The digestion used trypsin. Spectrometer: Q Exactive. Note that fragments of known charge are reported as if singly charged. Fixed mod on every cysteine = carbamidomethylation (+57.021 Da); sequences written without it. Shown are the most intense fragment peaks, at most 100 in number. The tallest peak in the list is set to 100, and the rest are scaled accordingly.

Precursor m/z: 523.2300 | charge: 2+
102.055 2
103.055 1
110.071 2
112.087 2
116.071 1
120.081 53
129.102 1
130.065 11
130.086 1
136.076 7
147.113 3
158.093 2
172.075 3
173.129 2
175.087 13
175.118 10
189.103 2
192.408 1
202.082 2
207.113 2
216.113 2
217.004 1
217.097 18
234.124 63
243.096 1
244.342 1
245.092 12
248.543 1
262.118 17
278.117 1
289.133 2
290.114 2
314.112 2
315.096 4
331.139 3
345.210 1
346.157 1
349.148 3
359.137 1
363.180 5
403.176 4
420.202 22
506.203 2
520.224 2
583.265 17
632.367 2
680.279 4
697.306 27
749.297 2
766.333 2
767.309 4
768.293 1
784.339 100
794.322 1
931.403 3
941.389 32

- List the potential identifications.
  1. NFSNYGGMR - very strong

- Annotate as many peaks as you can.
  - imm. R-17, 112.087
- imm. F, 120.081
- imm. Y, 136.076
- y(1)-17, 158.093
- y(1), 175.118
- internal SN, 202.082
- a(2), 234.124
- b(2)-17, 245.092
- b(2), 262.118
- y(2)-17, 289.133
- b(3)-18, 331.139
- y(3)-17, 346.157
- b(3), 349.148
- y(3), 363.180
- y(4)-17, 403.176
- y(4), 420.202
- y(5), 583.265
- y(6)-17, 680.279
- y(6), 697.306
- y(7)-18, 766.333
- y(7)-17, 767.309
- y(7), 784.339
- y(8), 931.403

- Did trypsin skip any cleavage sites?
  None.

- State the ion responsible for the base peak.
  The ion y(7) gives the peak at m/z 784.339; it corresponds to the last 7 residues (SNYGGMR), charge 1+.

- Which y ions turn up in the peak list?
  y1, y3, y4, y5, y6, y7 and y8.